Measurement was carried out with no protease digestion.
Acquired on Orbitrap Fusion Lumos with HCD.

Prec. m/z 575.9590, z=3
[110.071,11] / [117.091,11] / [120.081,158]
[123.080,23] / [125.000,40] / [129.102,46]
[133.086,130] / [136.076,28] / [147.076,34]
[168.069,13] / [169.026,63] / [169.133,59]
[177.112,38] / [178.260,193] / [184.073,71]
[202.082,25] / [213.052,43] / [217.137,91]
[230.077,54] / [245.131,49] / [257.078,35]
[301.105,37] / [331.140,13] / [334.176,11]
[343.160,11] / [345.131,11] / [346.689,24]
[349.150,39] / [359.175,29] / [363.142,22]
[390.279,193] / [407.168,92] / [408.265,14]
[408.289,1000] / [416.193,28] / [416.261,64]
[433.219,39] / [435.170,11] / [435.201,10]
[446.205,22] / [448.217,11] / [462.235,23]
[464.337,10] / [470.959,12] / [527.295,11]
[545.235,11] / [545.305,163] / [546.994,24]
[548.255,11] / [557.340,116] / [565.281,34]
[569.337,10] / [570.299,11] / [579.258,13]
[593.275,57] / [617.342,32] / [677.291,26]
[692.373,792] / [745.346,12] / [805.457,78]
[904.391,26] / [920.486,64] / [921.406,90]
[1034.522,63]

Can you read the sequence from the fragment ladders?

The precursor at m/z 575.9590 with charge 3+ has a neutral mass of 1724.855 Da.

y series (read from the C-terminus; start 19.018, water plus a proton):
y 147.076: +128.058 = possibly Q, or A + G
y 416.261: +269.185 = possibly L/I + R
y 545.305: +129.044 = E
y 692.373: +147.068 = F
y 805.457: +113.084 = L/I
y 920.486: +115.029 = D
y 1034.522: +114.036 = N
Last y -> MH+ (whole peptide): 691.34 = a stretch that the mass alone does not identify

b fragments, read from the N-terminus, starting with one proton (1.007):
b2 245.131: +244.124 = possibly F + P, or L/I + M
b3 359.175: +114.044 = N
b4 446.205: +87.030 = S
b5 593.275: +147.070 = F
b 921.406: +328.131 = a stretch that the mass alone does not identify

From b 593.275, y 1034.522 and the neutral mass: 99.07 = V

Sequence with mass gaps: [244.124 Da]NSFVNDLFE[269.185 Da][128.058 Da]. Mass does not tell L from I, so L stands for either.

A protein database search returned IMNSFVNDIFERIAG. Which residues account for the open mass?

244.124 = IM (calculated 244.125)
269.185 = RI (calculated 269.185)
128.058 = AG (calculated 128.059)
Peptide mass: 1724.856 Da (calculated).

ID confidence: secure
What each peak is: 147.076: y2, 416.261: y4, 545.305: y5, 692.373: y6, 346.689: y6++, 805.457: y7, 920.486: y8, 1034.522: y9, 245.131: b2, 359.175: b3, 446.205: b4, 593.275: b5, 921.406: b8, 527.295: y5-H2O, 904.391: b8-NH3, 217.137: a2, 565.281: a5, 331.140: internal NSF-H2O, 334.176: internal SFV, 343.160: internal NDI, 349.150: internal NSF, 433.219: internal FER, 448.217: internal NSFV, 120.081: imm(F)